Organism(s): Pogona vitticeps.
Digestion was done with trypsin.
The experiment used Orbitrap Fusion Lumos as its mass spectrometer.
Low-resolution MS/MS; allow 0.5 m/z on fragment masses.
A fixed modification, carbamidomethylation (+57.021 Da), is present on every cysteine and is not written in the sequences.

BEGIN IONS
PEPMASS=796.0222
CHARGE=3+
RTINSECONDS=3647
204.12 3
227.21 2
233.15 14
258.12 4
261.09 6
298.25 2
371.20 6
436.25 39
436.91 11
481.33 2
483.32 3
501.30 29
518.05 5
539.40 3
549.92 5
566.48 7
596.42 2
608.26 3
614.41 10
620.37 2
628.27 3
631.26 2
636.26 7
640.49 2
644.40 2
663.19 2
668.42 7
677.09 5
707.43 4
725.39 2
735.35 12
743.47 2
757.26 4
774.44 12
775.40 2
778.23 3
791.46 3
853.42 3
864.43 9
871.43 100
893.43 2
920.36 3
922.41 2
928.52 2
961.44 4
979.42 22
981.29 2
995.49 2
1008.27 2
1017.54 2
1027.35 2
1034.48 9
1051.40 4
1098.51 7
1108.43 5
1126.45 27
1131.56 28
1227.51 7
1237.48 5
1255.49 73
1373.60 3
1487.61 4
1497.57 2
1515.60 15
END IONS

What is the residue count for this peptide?
20 residues in total.

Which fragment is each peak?
y2 +GK 204.12
y5 +PAE 501.30
y6 +L 614.41
y7 +C 774.44
y8 +P 871.43
y8++ 436.25
y9 +Y 1034.48
y10 +P 1131.56
y10++ 566.48
y11++ +E 631.26
b5 636.26
b6 +V 735.35
b7 +E 864.43
b8 +D 979.42
b9 +F 1126.45
b10 +E 1255.49
b10++ 628.27
b12 +PY 1515.60
y5-H2O 483.32
y8-H2O 853.42
b8-H2O 961.44
b9-H2O 1108.43
b10-H2O 1237.48
a5 608.26
a9 1098.51
y7 isotope 775.40

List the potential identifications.
GFMYHVEDFEPYPCLPAEGK
Probability: 0.99
Competing matches: n/a

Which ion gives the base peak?
Ion: y8. m/z: 871.43. Corresponds to the last 8 residues (PCLPAEGK), charge 1+.

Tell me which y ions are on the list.
y2, y5, y6, y7, y8, y9, y10 and y11.

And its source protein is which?
Alpha-2-macroglobulin-like protein 1 isoform X1 (LOC110069780, A0ABM5FQT1), residues 641 to 660.

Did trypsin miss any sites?
No.